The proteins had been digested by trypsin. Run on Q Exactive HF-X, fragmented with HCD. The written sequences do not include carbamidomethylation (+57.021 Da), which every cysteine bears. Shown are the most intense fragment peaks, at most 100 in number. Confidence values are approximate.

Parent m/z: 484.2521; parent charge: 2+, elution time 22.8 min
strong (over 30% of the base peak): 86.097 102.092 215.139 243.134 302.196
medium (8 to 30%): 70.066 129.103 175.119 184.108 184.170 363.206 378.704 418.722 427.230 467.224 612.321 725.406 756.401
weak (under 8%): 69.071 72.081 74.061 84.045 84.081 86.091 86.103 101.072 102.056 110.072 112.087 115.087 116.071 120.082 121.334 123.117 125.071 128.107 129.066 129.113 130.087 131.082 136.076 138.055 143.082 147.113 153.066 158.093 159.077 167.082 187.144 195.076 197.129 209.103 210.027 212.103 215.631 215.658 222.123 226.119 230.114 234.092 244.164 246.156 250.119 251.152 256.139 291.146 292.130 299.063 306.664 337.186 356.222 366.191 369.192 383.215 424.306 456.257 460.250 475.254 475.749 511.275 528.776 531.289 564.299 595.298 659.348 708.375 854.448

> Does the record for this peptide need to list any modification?
None.

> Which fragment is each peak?
175.119 y1, 427.230 y8 2+, 70.066 immonium P, 378.704 y7 2+, 756.401 y7, 184.108 a2, 531.289 y5, 212.103 b2, 659.348 y6, 460.250 y4, 72.081 immonium V, 101.072 immonium Q, 195.076 b2-NH3, 112.087 immonium R-NH3, 158.093 y1-NH3, 84.045 immonium Q-NH3, 129.113 immonium R, 292.130 b3-NH3, 291.146 b3-H2O

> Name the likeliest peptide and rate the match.
NPPQAAVDR, 0.99
Probable co-eluting peptide: IEITQHAR, 2+, precursor 484.27. Ions: 243.134 b2, 246.156 y2, 383.215 y3, 511.275 y4, 612.321 y5, 725.406 y6, 854.448 y7